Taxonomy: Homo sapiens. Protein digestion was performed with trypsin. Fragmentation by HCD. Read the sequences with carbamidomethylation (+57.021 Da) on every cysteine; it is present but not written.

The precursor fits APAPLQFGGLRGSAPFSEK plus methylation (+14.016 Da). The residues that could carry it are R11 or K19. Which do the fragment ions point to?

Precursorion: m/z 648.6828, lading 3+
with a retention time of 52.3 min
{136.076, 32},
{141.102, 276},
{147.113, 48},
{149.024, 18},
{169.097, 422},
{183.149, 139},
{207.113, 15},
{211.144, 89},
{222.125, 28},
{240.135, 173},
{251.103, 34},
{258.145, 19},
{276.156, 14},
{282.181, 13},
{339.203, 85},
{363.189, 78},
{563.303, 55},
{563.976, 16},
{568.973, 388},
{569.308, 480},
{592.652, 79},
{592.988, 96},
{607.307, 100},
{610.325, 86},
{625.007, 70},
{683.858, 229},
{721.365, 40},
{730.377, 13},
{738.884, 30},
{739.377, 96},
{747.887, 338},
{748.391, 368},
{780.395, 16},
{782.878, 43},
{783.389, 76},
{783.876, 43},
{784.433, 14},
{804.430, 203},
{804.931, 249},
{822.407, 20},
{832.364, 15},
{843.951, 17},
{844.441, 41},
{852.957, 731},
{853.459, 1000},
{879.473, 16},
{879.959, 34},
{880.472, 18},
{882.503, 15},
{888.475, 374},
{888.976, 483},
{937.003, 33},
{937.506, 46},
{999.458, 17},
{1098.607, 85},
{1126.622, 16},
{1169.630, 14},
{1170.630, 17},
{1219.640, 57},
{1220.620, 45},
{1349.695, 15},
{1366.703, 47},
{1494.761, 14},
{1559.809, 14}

It is R11, and not K19, that fits y1+ at 147.113, y3+ at 363.189 and y5+ at 607.307. The modification sits at R11, so the peptide is APAPLQFGGLR(me)GSAPFSEK.

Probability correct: 0.99
Annotation: y1+ 147.11; y2+ 276.16; y3+ 363.19; y5+ 607.31; y8+ 822.41; y12+ 1219.64; y12++ 610.33; y13+ 1366.70; y13++ 683.86; y14+ 1494.76; y14++ 747.89; y15++ 804.43; y16++ 852.96; y16+++ 568.97; y17++ 888.48; y17+++ 592.65; y18++ 937.00; y18+++ 625.01; b2+ 169.10; b3+ 240.14; y2-H2O+ 258.15; y13-NH3+ 1349.70; y14-H2O++ 738.88; y14-NH3++ 739.38; y16-H2O++ 843.95; y16-NH3++ 844.44; y17-H2O++ 879.47; y17-NH3++ 879.96; b3-H2O+ 222.13; a2+ 141.10; internal PL-CO 183.15; internal PL 211.14; internal APL 282.18; internal PLQ 339.20; y16+++ iso1 569.31; y17+++ iso1 592.99; y14++ iso1 748.39; y15++ iso1 804.93; y16++ iso1 853.46; y17++ iso1 888.98; y18++ iso1 937.51